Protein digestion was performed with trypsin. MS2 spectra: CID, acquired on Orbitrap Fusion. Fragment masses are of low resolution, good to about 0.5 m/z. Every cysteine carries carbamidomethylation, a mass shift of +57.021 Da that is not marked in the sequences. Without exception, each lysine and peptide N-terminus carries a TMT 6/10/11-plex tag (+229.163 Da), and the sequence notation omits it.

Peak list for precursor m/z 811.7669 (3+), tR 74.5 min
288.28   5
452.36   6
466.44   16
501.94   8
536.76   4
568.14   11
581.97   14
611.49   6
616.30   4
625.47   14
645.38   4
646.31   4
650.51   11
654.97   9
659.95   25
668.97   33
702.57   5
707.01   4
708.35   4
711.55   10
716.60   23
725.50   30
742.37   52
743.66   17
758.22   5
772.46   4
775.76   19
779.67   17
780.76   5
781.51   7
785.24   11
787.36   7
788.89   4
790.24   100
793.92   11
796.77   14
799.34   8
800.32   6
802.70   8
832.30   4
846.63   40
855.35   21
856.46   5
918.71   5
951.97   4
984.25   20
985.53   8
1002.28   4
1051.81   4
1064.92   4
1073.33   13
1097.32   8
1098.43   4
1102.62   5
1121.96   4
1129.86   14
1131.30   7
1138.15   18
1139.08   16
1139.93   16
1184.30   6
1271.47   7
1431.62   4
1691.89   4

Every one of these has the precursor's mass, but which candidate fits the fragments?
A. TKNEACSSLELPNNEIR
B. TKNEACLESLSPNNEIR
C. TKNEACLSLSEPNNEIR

A, sequence TKNEACSSLELPNNEIR. Matching the b and y ions to the spectrum gives 25 for A, 18 for B and 19 for C.

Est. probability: 99%
Identified fragments:
- b(10)++, 790.24
- y(6)+, 742.37
- b(11)++, 846.63
- b(8)++, 668.97
- b(9)++, 725.50
- b(8)-H2O++, 659.95
- y(12)++ or b(9)-H2O++, 716.60
- y(7)+, 855.35
- y(8)+, 984.25
- b(4)++, 466.44
- b(16)++, 1129.86
- b(7)++, 625.47
- b(6)++, 581.97
- b(15)++, 1073.33
- b(5)++, 501.94
- b(5)-NH3+, 985.53
- y(9)+, 1097.32
- y(11)+, 1271.47
- y(2)+, 288.28
- y(7)+ M+1, 856.46
- b(13)++, 951.97
- y(16)++, 1051.81
- y(12)+, 1431.62
- y(5)+, 645.38
- b(11)+, 1691.89
- y(9)+ M+1, 1098.43